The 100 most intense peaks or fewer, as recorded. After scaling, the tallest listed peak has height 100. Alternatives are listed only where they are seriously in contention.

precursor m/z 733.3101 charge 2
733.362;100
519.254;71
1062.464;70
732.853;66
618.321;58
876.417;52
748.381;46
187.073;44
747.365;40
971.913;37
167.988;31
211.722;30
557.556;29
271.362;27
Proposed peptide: MEEEAEEESGLGR
Conf.: high
Also possible: ESGEGEEEVADSAR picked at isotope +1, very low
Molecular formula: C57H92N16O27S
Error: +1.2 ppm
Intensity explained: 21%
Bond coverage: 3 of 12
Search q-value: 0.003
From protein: Fibronectin type III and SPRY domain-containing protein 2 (Fsd2, Q8BZ52)
Residues: 1-13
Order not shown by the fragments: M1-A5, E8-R13
Interpreted peaks, taking the likeliest candidate: 618.321 y_6, 747.365 y_7, 876.417 y_8

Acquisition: Organism of origin: Mus musculus. Cleavage enzyme: trypsin. The peptide ions were fragmented by HCD; the mass spectrometer was Orbitrap Exploris 480.